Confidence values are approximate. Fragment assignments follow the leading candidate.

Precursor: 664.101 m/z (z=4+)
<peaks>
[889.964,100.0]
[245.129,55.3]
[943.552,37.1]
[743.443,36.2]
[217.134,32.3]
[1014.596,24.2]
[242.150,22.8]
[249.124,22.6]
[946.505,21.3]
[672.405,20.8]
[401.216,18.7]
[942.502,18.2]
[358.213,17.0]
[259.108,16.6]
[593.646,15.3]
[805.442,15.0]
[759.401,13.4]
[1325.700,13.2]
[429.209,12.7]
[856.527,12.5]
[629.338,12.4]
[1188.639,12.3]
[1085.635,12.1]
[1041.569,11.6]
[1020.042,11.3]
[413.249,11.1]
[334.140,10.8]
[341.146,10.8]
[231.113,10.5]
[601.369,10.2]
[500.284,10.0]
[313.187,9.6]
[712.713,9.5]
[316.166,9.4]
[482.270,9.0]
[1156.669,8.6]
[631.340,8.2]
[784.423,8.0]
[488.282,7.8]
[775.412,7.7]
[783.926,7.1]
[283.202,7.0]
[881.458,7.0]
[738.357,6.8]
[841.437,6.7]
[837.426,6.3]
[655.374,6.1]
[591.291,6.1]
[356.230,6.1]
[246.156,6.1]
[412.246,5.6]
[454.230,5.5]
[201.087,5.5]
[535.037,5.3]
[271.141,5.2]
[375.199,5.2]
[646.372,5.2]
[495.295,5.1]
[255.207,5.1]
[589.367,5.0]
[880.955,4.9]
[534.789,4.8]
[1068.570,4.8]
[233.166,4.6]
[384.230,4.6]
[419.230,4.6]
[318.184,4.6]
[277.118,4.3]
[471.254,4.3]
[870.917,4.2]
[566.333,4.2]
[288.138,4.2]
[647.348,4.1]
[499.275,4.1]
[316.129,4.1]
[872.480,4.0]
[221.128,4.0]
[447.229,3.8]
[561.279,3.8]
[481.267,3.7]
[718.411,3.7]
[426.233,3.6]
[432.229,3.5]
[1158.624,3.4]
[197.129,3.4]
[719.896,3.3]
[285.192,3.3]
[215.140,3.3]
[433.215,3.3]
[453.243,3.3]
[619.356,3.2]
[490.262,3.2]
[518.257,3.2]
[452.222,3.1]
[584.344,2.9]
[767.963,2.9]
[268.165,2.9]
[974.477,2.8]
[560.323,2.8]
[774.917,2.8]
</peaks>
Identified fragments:
y15^2 889.96
int(PF) 245.13
int(PF-28) 217.13
a2 249.12
y16^2 946.51
y8 942.50
y3-17 358.21
b2-18 259.11
y15^3 593.65
y7 805.44
y11 1325.70
b4-18 429.21
y10 1188.64
y9 1041.57
y17^2 1020.04
b3 334.14
int(PDQ) 341.15
y18^3 712.71
int(APF) 316.17
y16^3 631.34
y13^2 13C 784.42
y13-17^2 775.41
y13^2 783.93
y15-17^2 881.46
int(PDQIHF) 738.36
y14^2 841.44
int(PDQIH) 591.29
int(LPDQ) 454.23
y5 589.37
y15-18^2 880.96
y18^2 1068.57
a4 419.23
int(FGL) 318.18
b2 277.12
b3-18 316.13
b4 447.23
y6 718.41
int(TL-18) 197.13
y12^2 719.90
int(TL) 215.14
a5 490.26
b5 518.26
y13-18^2 774.92
Leading candidate: EFGLAPFLPDQIHFVHSETLLSR (prob. 0.99)
Mods: none
Chemical formula: C124H185N31O34
Theoretical neutral mass: 2652.3700 Da
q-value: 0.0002
Source protein: Aspartate--ammonia ligase (asnA, Q7NA83)
Position in protein: 154-176
Stretches of unproven order: E1-F2, T19-R23
Likely also present: GIAAASLAAILEAR/2 at m/z 663.89, with b3 242.15, y2 246.16, b4 313.19, y3 375.20, b5 384.23, b6 471.25, y4 488.28, b7 584.34, y5 601.37, b8 655.37, y6 672.41, y7 743.44, y8 856.53, y9 943.55, y10 1014.60, y11 1085.64, y12 1156.67

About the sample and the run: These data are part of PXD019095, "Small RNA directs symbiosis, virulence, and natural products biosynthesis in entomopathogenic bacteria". Derived from Photorhabdus laumondii. The enzyme used for digestion was trypsin. Instrument of acquisition: Q Exactive.